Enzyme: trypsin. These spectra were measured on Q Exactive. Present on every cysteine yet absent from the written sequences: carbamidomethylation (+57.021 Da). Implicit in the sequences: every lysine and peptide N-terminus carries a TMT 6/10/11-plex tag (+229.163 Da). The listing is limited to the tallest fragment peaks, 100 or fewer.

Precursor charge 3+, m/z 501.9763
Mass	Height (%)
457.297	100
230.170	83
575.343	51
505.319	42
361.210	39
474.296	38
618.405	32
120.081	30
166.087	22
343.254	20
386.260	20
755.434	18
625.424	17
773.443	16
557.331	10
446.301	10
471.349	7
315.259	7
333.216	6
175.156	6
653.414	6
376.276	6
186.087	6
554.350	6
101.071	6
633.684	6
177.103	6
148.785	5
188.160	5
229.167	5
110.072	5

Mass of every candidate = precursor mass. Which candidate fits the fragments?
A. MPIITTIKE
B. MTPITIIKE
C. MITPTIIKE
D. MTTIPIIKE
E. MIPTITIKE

Chosen: C (MITPTIIKE).

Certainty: 0.99
Assignments: {"230.170": "whole tag", "575.343": "b3", "505.319": "y2", "361.210": "b1", "474.296": "b2", "618.405": "y3", "755.434": "b5-18", "773.443": "b5", "557.331": "b3-18", "446.301": "a2", "471.349": "int IK", "333.216": "a1"}